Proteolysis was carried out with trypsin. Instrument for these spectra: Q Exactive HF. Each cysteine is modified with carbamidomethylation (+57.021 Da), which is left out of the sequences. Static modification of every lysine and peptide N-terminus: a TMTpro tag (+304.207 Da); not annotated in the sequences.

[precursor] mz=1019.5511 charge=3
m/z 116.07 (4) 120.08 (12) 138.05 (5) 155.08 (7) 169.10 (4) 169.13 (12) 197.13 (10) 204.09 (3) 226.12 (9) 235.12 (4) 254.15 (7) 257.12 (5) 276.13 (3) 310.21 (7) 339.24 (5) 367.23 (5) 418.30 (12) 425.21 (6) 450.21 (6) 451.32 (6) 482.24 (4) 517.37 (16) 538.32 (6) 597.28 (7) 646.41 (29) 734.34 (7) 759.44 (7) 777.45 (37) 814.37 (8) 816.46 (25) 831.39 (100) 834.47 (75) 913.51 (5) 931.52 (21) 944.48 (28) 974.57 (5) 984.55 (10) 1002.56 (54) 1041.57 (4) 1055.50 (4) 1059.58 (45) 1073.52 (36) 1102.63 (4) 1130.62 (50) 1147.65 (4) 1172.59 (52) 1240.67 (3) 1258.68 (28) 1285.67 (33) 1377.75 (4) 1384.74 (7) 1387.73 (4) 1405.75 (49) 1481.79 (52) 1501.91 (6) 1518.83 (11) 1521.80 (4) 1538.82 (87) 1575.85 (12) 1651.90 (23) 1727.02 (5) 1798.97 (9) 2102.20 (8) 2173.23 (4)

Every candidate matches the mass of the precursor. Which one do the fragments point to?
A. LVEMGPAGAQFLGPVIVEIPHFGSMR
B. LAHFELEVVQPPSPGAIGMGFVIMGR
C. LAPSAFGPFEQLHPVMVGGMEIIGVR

A

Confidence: 99%
Assigned peaks: 831.39 -> y7; 1538.82 -> y14; 834.47 -> b5; 1002.56 -> b7; 1172.59 -> y10; 1481.79 -> y13; 1130.62 -> b9; 1405.75 -> b11; 1059.58 -> b8; 777.45 -> b4; 1073.52 -> y9; 1285.67 -> y11; 646.41 -> b3; 944.48 -> y8; 1258.68 -> b10; 816.46 -> b5-H2O; 1651.90 -> y15; 931.52 -> b6; 517.37 -> b2; 418.30 -> b1; 1575.85 -> b13; 169.13 -> internal PV-CO; 120.08 -> Imm-F; 1518.83 -> b12; 984.55 -> b7-H2O; 197.13 -> internal PV; 226.12 -> internal GPA; 1798.97 -> y16; 814.37 -> y7-NH3; 597.28 -> y5; 734.34 -> y6; 1384.74 -> y12; 254.15 -> internal GPV; 310.21 -> internal PVI; 155.08 -> internal GP; 759.44 -> b4-H2O; 425.21 -> internal PAGAQ; 450.21 -> y4; 538.32 -> internal PVIVE; 913.51 -> b6-H2O; 257.12 -> internal GAQ; 974.57 -> a7; 367.23 -> internal LGPV; 1041.57 -> b8-H2O; 1102.63 -> a9; 235.12 -> internal PH; 1377.75 -> a11; 1055.50 -> y9-H2O; 1387.73 -> b11-H2O; 1521.80 -> y14-NH3; 169.10 -> internal PA; 1240.67 -> b10-H2O; 276.13 -> internal QF